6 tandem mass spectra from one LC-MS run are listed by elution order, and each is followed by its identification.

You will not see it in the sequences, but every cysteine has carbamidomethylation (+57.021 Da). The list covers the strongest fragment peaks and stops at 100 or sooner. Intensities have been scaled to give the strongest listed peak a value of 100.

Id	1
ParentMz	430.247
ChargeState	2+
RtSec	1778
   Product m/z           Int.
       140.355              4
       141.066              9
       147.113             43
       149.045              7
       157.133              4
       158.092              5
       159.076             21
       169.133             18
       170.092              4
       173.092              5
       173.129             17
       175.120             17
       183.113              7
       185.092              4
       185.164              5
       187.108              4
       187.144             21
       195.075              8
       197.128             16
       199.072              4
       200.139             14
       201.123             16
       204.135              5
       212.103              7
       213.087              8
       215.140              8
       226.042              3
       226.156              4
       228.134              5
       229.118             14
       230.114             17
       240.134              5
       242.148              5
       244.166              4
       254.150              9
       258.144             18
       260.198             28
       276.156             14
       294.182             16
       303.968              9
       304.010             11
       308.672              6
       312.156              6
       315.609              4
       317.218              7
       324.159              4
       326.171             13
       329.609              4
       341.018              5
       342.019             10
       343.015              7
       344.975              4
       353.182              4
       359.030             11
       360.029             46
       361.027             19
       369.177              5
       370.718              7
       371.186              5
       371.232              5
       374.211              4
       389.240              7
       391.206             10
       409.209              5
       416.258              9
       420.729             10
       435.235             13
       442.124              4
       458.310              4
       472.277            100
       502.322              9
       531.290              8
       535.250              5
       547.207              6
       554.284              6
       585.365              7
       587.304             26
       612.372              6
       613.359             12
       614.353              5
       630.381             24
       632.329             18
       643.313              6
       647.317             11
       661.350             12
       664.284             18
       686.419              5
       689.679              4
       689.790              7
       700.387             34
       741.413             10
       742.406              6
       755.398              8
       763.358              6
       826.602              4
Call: TQQLEIK, almost certain, 98%
Fragment annotation: y1 (147.113), b2-H2O (212.103), b2-NH3 (213.087), b2 (230.114), y2 (260.198), y6-H2O²⁺ (370.718), y3-H2O (371.232), y3 (389.240), y4 (502.322), y5-H2O (612.372), y5-NH3 (613.359), y5 (630.381), y6-NH3 (741.413)

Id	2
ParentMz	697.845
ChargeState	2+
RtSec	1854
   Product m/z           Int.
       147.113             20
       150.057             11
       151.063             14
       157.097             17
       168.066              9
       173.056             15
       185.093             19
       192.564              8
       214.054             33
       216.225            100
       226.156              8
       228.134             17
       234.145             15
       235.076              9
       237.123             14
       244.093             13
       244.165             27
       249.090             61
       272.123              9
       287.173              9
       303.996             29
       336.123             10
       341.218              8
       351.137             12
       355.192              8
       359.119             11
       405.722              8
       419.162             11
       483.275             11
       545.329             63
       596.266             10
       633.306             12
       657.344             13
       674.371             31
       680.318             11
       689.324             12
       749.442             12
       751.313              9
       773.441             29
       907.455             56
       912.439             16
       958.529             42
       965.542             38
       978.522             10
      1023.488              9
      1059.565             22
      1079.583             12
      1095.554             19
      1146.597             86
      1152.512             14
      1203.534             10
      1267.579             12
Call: TM(ox)STGQVEPTSLK, almost certain, 99%
Fragment annotation: y1 (147.113), b2-CH4SO (185.093), b2 (249.090), b3-CH4SO (272.123), b3 (336.123), b4-H2O (419.162), y5 (545.329), y6-NH3 (657.344), y6 (674.371), prec-NH3²⁺ (689.324), y7 (773.441), y9 (958.529), y10 (1059.565), y11 (1146.597)

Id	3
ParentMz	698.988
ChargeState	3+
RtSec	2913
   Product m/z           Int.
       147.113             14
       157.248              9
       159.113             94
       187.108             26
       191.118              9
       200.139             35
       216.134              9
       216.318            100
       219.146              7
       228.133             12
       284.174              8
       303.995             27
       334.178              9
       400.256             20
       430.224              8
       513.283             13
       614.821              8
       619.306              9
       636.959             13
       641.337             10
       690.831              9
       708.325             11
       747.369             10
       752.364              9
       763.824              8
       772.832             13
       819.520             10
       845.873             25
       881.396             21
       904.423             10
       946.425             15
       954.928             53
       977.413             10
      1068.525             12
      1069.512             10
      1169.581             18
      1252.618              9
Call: SVFAFEHSEEYQQTQHK, highly likely, 90%
Fragment annotation: y1 (147.113), a2 (159.113), b2 (187.108), y2 (284.174), b3 (334.178), y4 (513.283), y15³⁺ (636.959), y5 (641.337), y6-NH3 (752.364), y12-NH3²⁺ (763.824), y13²⁺ (845.873), y14²⁺ (881.396), y15-NH3²⁺ (946.425), y15²⁺ (954.928)

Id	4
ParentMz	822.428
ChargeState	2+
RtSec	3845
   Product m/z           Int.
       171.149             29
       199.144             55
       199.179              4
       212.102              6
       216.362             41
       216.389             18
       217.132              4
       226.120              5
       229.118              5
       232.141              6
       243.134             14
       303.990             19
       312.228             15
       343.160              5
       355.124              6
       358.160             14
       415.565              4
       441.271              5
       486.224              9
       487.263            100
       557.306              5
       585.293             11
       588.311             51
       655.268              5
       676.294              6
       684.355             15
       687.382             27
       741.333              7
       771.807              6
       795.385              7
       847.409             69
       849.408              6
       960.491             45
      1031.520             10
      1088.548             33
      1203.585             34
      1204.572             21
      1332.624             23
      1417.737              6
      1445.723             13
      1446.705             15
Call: VVLEDGALCVTPGTGR, almost certain, 99%
Fragment annotation: a2 (171.149), b2 (199.144), y2 (232.141), internal LE (243.134), b3 (312.228), internal LED (358.160), b4 (441.271), y5 (487.263), y6 (588.311), b7 (684.355), y7 (687.382), y8 (847.409), y9 (960.491), y10 (1031.520), y11 (1088.548), y12 (1203.585), y13 (1332.624), y14 (1445.723)

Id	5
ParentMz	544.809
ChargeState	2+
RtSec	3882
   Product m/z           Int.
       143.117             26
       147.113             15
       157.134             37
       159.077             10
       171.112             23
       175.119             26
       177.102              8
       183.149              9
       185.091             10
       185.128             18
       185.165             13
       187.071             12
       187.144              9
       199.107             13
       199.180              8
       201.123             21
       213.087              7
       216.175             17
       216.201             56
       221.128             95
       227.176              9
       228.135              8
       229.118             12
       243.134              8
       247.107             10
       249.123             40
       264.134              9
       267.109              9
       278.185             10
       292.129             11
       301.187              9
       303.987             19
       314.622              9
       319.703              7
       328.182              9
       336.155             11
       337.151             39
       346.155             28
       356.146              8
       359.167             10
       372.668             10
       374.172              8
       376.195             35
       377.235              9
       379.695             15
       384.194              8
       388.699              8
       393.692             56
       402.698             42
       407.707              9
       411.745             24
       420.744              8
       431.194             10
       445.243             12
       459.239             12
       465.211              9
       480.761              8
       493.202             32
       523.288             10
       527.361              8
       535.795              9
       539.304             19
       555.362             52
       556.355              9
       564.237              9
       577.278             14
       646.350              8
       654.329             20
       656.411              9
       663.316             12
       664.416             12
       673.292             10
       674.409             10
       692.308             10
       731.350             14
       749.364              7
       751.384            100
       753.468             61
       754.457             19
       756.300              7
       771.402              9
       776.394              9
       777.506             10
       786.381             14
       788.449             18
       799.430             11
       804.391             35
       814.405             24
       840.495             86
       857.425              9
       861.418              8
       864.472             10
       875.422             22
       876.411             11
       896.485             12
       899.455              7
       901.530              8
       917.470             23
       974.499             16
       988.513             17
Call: TFSPTPGLLR, almost certain, 99%
Fragment annotation: y1 (175.119), a2 (221.128), b2 (249.123), y5²⁺ (278.185), y6-H2O²⁺ (319.703), b3 (336.155), y7²⁺ (377.235), y8-H2O²⁺ (411.745), y5 (555.362), y6 (656.411), y7 (753.468), y8 (840.495), b9-H2O (896.485)

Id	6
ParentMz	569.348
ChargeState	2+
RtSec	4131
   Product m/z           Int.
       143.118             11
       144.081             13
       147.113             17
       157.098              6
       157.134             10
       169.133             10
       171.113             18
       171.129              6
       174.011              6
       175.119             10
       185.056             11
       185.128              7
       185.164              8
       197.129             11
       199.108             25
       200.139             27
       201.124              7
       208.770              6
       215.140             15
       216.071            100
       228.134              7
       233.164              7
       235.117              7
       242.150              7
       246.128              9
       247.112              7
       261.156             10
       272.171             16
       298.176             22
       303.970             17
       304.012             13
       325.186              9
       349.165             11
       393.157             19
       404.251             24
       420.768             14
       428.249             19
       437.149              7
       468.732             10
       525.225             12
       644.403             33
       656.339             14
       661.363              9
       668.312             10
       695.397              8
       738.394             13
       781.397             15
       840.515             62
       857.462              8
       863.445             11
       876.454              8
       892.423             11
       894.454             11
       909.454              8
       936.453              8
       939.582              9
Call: TPVPVPLSSIK, highly likely, 90%
Fragment annotation: y1 (147.113), a2 (171.113), b2 (199.108), b3 (298.176), y8²⁺ (420.768), y6 (644.403), y8 (840.515), y9 (939.582)

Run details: The sample analysed here came from Bos taurus. Conditions of this sample: material: hypothalamic arcuate nucleus. The proteins underwent trypsin digestion. Fragment spectra were generated by HCD and measured on Q Exactive HF.